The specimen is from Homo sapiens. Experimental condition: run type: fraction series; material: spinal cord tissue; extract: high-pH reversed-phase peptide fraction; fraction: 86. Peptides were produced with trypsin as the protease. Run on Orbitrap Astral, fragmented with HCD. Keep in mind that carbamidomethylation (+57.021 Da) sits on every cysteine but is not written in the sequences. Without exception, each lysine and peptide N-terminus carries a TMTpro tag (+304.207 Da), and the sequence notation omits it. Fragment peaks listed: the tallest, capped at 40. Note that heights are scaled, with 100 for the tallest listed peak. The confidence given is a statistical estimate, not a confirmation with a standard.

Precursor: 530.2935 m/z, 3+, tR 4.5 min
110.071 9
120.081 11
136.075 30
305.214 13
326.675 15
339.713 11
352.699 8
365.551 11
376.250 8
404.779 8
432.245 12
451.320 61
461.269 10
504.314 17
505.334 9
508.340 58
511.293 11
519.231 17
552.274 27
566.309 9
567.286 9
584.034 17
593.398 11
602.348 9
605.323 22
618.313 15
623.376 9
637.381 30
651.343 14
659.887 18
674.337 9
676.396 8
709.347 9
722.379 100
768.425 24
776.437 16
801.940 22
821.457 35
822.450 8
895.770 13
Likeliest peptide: SCVAVMEGK
ID confidence: secure
Calculated monoisotopic mass: 1587.8610 Da
Mass error: -1.5 ppm
Intensity explained: 48%
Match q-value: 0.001
Species: Homo sapiens
Precursor neutral mass: 1587.859 Da
Termini: one end was not made by the enzyme
Peak identities:
451.320,y1
508.340,y2
637.381,y3
768.425,y4
552.274,b2
651.343,b3
722.379,b4
821.457,b5
305.214,intact tag